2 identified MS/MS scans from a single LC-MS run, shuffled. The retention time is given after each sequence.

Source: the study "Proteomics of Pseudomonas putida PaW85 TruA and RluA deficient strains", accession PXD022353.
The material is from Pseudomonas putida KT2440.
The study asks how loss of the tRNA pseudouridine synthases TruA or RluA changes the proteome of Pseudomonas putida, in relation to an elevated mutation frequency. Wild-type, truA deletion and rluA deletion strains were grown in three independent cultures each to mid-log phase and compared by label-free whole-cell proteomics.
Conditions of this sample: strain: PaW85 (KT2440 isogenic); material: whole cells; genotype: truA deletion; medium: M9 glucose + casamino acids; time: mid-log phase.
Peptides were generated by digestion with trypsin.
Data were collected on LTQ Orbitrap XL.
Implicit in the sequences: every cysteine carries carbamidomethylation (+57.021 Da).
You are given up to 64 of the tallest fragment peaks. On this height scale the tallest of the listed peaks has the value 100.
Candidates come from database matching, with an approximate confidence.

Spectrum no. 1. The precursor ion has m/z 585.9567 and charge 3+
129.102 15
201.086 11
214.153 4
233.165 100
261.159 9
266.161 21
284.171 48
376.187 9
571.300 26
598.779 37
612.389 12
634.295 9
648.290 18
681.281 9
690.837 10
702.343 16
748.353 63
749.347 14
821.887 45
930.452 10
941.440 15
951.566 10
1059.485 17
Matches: {"LFDLAHEDIMGMVHK": "99%"}
Matched peaks: 284.171 (y2), 571.300 (y5), 702.343 (y6), 930.452 (y8), 1059.485 (y9), 598.779 (y10^2), 634.295 (y11^2), 690.837 (y12^2), 748.353 (y13^2), 821.887 (y14^2), 261.159 (b2), 376.187 (b3), 941.440 (b8), 129.102 (y1-H2O), 266.161 (y2-H2O), 233.165 (a2)
tR = 175.6 min

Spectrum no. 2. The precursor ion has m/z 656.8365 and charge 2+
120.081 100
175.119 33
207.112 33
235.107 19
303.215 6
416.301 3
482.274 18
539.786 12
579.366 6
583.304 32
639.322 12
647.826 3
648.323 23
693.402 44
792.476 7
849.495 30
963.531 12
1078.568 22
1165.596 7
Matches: {"FSDNGVNYIKR": "99%"}
Matched peaks: 175.119 (y1), 303.215 (y2), 416.301 (y3), 579.366 (y4), 693.402 (y5), 792.476 (y6), 849.495 (y7), 963.531 (y8), 482.274 (y8^2), 1078.568 (y9), 539.786 (y9^2), 1165.596 (y10), 583.304 (y10^2), 235.107 (b2), 207.112 (a2), 647.826 (parent-H2O^2), 648.323 (parent-NH3^2), 120.081 (immonium F)
tR = 80.2 min